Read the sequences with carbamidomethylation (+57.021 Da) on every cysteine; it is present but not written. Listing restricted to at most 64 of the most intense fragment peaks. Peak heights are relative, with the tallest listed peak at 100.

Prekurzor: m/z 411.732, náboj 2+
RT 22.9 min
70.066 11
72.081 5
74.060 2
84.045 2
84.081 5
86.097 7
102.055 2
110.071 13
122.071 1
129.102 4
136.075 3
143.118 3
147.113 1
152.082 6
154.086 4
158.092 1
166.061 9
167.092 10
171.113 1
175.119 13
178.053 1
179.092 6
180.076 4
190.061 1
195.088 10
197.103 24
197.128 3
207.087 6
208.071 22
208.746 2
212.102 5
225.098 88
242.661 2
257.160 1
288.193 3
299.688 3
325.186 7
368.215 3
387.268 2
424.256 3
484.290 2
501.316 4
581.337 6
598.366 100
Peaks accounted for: 175.119 [y1], 387.268 [y3], 501.316 [y4], 598.366 [y5], 299.688 [y5^2+], 368.215 [y6^2+], 225.098 [b2], 158.092 [y1-NH3], 257.160 [y2-NH3], 484.290 [y4-NH3], 581.337 [y5-NH3], 207.087 [b2-H2O], 197.103 [a2], 212.102 [internal PN], 325.186 [internal PNL], 424.256 [internal PNLV], 70.066 [imm P], 72.081 [imm V], 86.097 [imm L/I], 110.071 [imm H]
Proposed sequence: SHPNLVR
Chance of being right: 99%
Modified residues: none; Chemical formula: C35H59N13O10; Calculated mass: 821.4508 Da; Bond coverage: 5 of 6; Protein match: Transcription termination/antitermination protein NusA (nusA, A0A9R0P2C2); Residues: 180-186; Precursor neutral mass: 821.449 Da

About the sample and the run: Sample organism: Amycolatopsis mediterranei S699. Recorded for this sample: material: cells. Protease for the digest: trypsin. Instrument of acquisition: Q Exactive.